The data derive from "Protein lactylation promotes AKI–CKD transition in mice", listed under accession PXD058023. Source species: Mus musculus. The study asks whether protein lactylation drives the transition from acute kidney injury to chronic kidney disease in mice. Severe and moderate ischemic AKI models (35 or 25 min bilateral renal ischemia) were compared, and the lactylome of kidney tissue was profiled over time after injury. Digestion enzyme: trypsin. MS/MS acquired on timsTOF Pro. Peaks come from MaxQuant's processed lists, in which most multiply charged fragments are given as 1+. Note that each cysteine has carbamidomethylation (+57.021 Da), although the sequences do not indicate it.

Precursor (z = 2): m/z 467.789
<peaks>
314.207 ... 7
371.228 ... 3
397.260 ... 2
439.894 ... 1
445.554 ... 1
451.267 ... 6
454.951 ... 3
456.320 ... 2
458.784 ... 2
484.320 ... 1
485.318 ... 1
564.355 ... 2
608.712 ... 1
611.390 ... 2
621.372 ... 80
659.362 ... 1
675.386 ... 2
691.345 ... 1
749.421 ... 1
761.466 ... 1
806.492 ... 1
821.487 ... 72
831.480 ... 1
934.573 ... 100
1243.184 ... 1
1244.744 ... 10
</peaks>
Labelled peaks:
mz,ion
934.57,precursor
621.37,y5
821.49,y6
314.21,b2
451.27,y3
371.23,b3
564.36,y4
458.78,precursor-H2O(2+)
Peptide matches:
#1 IK(lac)GILYR, probability 0.75
Precursor neutral mass: 933.563 Da